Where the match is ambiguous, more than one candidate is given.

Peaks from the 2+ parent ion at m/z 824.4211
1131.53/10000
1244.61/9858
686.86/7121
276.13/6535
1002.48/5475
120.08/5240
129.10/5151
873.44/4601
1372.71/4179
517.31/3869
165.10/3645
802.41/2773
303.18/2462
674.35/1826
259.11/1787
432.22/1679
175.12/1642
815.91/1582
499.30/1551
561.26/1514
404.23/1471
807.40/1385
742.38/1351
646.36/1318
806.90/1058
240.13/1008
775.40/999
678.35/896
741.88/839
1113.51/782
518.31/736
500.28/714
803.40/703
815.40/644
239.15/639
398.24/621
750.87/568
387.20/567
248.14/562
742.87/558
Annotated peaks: y1 +R at 175.12 | y2 +Q at 303.18 | y3 +E at 432.22 | y4 +E at 561.26 | y5 +L at 674.35 | y6 +Q at 802.41 | y7 +A at 873.44 | y8 +E at 1002.48 | y9 +E at 1131.53 | y10 +L at 1244.61 | y11 +K at 1372.71 | y11 2+ at 686.86 | b2 +FQ at 276.13 | b3 +K at 404.23 | b4 +L at 517.31 | b5 +E at 646.36 | b6 +E at 775.40 | y9-H2O at 1113.51 | y11-NH3 2+ at 678.35 | y12-H2O 2+ at 741.88 | y12-NH3 2+ at 742.38 | b2-NH3 at 259.11 | b3-NH3 at 387.20 | b4-H2O at 499.30 | a2 at 248.14 | prec-NH3 2+ at 815.91 | imm(F) at 120.08
Call: FQKLEEAQLEEQR (confidence 0.99)
Molecular formula: C71H114N20O25
Theoretical neutral mass: 1646.8264 Da
Neutral mass: 1646.828 Da
Order not shown by the fragments: F1-Q2

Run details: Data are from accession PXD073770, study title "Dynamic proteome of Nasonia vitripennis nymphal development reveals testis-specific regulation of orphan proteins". The sample under study is from Nasonia vitripennis. For digestion, trypsin was used. The peptides were measured on Q Exactive HF.